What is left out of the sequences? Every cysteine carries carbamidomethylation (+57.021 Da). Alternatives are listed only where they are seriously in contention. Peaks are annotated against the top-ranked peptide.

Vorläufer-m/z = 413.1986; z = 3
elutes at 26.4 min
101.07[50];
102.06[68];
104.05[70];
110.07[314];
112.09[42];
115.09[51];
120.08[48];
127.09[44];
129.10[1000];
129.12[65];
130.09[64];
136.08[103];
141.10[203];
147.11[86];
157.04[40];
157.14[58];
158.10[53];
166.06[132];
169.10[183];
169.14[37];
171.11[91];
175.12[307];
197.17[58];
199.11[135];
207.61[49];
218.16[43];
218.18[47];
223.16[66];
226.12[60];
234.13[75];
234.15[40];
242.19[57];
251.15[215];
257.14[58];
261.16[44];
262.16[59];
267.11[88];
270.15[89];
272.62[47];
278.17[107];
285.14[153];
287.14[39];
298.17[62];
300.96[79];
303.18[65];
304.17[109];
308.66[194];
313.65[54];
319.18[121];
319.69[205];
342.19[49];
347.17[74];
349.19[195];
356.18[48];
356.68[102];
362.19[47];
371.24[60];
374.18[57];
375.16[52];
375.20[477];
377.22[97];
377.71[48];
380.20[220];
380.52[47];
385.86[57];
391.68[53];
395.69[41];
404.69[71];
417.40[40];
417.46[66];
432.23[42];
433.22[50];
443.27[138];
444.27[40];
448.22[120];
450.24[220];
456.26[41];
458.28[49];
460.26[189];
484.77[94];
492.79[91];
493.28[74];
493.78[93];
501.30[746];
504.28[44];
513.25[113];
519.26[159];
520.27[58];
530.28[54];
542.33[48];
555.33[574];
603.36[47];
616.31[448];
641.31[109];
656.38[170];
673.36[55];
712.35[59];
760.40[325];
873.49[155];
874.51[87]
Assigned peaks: immonium Q (101.07); immonium M (104.05); immonium H (110.07); immonium R-NH3 (112.09); immonium F (120.08); immonium R (129.12); y1-NH3 (158.10); y1 (175.12); a2 (257.14); y2 (262.16); b2 (285.14); y3 (349.19); y4-H2O (432.23); y4 (450.24); b4 (513.25); b5 (641.31)
Top hit: HFIDQM(+15.99)TSSR
Estimated confidence: fairly confident, 90%
Formula: C51H80N16O18S; Calculated mass: 1236.5557 Da; Intensity explained: 16%; Bonds covered: 7 of 9; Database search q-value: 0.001; Organism: Carnobacterium maltaromaticum
Another precursor seems to contribute: LHELKPAEGSR (3+), giving b2 (251.15); y3 (319.18); b3 (380.20); y4 (448.22); b4 (493.28); y5 (519.26); y6 (616.31)

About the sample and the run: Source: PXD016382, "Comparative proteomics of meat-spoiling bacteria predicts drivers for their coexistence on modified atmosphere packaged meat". Recorded for this sample: material: bacterial cells; medium: meat simulation medium; time: exponential growth phase. enzyme=trypsin. Peptides were fragmented with HCD and the spectra were recorded on Q Exactive HF-X.